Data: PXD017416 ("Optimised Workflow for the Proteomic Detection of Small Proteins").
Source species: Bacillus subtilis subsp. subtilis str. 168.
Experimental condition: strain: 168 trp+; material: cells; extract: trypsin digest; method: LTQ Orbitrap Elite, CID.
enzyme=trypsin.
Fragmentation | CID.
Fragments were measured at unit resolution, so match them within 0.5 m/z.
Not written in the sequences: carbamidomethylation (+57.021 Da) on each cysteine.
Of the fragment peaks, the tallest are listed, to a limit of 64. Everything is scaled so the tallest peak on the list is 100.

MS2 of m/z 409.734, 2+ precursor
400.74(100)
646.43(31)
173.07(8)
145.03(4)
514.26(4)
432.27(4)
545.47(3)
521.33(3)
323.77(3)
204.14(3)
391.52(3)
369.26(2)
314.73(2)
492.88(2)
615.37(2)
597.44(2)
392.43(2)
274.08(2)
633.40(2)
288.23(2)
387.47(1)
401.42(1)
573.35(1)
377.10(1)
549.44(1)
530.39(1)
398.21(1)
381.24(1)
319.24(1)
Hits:
- TATIIDGK: 99%
Source protein: Bifunctional protein FolD (folD, P54382); Location: 2-9; Order taken from the database: T1-A2, G7-K8
Fragment assignments: a2 (145.03), b2 (173.07), y2 (204.14), y6-H2O 2+ (314.73), y3 (319.24), y6 2+ (323.77), b4-H2O (369.26), prec-H2O 2+ (400.74), y4 (432.27), y5 (545.47), b6 (615.37), y6 (646.43)